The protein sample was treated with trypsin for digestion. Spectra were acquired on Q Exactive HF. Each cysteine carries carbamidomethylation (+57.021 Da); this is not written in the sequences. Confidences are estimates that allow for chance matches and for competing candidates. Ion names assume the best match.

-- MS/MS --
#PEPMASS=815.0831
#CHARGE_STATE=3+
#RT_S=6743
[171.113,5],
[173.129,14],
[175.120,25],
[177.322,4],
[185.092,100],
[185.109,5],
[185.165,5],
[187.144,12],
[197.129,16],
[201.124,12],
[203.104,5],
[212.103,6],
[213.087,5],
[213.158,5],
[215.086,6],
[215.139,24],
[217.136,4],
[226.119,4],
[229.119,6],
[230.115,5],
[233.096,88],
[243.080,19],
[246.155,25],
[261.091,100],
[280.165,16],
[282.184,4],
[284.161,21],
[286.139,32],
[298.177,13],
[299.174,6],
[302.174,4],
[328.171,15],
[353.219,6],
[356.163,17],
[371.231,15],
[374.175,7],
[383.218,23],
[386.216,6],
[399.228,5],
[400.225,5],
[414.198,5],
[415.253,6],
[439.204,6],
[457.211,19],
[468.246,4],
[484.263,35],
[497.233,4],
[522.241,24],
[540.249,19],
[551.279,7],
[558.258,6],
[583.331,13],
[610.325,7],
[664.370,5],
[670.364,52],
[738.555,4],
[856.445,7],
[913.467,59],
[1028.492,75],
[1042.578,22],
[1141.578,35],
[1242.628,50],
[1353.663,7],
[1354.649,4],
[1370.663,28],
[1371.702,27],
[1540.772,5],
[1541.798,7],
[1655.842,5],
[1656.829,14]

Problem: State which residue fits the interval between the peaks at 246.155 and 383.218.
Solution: The two peaks differ by 137.063; this matches histidine (H), residue mass 137.059.

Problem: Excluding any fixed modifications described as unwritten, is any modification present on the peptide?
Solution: No, nothing to report.

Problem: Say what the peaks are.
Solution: y(1) +R (175.120), y(2) +A (246.155), y(3) +H (383.218), y(4) +T (484.263), y(5) +V (583.331), y(6) +S (670.364), y(7) +W (856.445), y(8) +G (913.467), y(9) +D (1028.492), y(10) +I (1141.578), y(11) +T (1242.628), y(14) +GLQ (1540.772), b(2) +EM (261.091), b(3) +I (374.175), y(12)-NH3 (1353.663), b(2)-H2O (243.080), b(3)-H2O (356.163), b(4)-H2O (457.211), b(5)-H2O (558.258), a(2) (233.096), internal-GL (171.113), internal-TV-CO (173.129), internal-TT-H2O (185.092), internal-VL-CO (185.165), internal-IT-CO (187.144), internal-IT-H2O (197.129), internal-TV (201.124), internal-TT (203.104), internal-QT-H2O (212.103), internal-VL (213.158), internal-IT (215.139), internal-LD (229.119), internal-QT (230.115), internal-TTV-H2O (284.161), internal-LDG (286.139), internal-GLQ (299.174), internal-TTV (302.174), internal-LDGL (399.228), internal-DGLQ (414.198), internal-ITTV (415.253)

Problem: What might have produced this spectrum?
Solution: EMITTVLDGLQTIDGWSVTHAR [secure]

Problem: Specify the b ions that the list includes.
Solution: b2 and b3.

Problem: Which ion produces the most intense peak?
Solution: The ion observed at m/z 261.091 is b(2). It represents the first 2 residues (EM), charge 1+.

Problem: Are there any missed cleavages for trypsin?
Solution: None were missed.

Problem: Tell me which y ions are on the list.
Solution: y1, y2, y3, y4, y5, y6, y7, y8, y9, y10, y11 and y14.